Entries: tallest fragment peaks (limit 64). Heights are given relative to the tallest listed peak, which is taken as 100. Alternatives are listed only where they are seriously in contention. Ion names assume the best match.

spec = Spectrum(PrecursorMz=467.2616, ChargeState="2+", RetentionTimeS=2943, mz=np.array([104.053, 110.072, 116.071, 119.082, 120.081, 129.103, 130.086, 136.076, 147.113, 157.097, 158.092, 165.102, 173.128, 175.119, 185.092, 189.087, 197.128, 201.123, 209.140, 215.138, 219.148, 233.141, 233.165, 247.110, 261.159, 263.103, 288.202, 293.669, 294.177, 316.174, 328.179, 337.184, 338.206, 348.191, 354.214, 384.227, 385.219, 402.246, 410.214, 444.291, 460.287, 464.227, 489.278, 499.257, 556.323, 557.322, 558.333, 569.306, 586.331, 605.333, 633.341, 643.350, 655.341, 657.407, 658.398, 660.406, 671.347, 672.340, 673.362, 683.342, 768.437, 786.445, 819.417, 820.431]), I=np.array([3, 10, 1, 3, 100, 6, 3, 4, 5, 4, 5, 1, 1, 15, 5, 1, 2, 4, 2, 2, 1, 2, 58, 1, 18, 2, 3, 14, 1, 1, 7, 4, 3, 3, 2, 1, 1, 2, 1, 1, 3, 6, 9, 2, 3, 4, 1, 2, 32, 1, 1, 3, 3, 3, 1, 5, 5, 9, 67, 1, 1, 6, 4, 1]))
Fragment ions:
175.12,y1 +R
288.20,y2 +L
402.25,y3 +N
489.28,y4 +S
586.33,y5 +P
293.67,y5++
673.36,y6 +S
337.18,y6++
786.45,y7 +L
261.16,b2 +FL
348.19,b3 +S
158.09,y1-NH3
385.22,y3-NH3
569.31,y5-NH3
328.18,y6-H2O++
768.44,y7-H2O
233.17,a2
157.10,int(SP-CO)
173.13,int(LS-CO)
185.09,int(SP)
201.12,int(LS)
120.08,Imm-F
Interpretation: FLSPSNLR
P(correct): 0.99
Monoisotopic mass: 932.5080 Da | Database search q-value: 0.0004 | Protein's organism: Homo sapiens | Residues whose order the peaks leave open: none

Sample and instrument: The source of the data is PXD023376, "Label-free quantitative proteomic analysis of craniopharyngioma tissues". The material is from Homo sapiens. Experimental condition: material: tumor tissue; clinical group: adamantinomatous craniopharyngioma. Digestion of the proteins employed trypsin. The peptide ions were fragmented by HCD; the mass spectrometer was Q Exactive Plus.